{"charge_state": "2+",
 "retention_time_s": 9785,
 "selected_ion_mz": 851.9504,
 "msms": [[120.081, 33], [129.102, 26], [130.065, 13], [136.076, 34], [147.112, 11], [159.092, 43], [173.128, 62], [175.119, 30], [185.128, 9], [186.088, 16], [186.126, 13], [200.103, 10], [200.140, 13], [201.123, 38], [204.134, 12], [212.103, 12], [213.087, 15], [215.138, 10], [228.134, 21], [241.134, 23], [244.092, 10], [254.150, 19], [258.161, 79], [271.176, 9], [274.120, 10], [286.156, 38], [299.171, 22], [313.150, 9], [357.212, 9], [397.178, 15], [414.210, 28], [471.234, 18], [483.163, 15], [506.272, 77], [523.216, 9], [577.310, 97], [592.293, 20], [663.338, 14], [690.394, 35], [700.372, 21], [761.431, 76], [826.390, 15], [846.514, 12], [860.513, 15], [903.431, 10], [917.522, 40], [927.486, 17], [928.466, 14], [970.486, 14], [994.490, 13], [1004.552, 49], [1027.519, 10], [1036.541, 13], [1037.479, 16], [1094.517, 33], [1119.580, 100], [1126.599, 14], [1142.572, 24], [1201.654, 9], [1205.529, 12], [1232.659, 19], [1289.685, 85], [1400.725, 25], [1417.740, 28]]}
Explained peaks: {"120.081": "imm(F)", "159.092": "imm(W)", "175.119": "y1+", "185.128": "int(AI)", "186.088": "int(QG)", "200.140": "int(VQ-CO)", "228.134": "int(VQ)", "258.161": "a2+", "286.156": "b2+", "299.171": "int(QGI)", "414.210": "b3+", "471.234": "b4+", "506.272": "y4+", "577.310": "y5+", "690.394": "y6+", "700.372": "y14-H2O++", "761.431": "y7+", "917.522": "y9+", "1004.552": "y10+", "1119.580": "y11+", "1126.599": "b11+", "1232.659": "y12+", "1289.685": "y13+", "1400.725": "y14-NH3+", "1417.740": "y14+"}
Peptide call: WVQGIDSGVAIAPSFR
Chance of being right: 99%
Elemental formula: C78H119N21O22
Mass error: +1.4 ppm
Explained intensity: 61%
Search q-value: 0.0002
Precursor neutral mass: 1701.886 Da

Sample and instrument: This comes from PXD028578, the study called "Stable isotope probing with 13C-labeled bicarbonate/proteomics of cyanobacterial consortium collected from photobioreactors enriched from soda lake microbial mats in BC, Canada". The sample under study is from Phormidium sp. OSCR. Sample conditions: material: cell pellet; treatment: 13C-bicarbonate (2% 13C); setting: stirred photobioreactor, 16:8 h light:dark. Digestion: trypsin. Acquired on Q Exactive with HCD.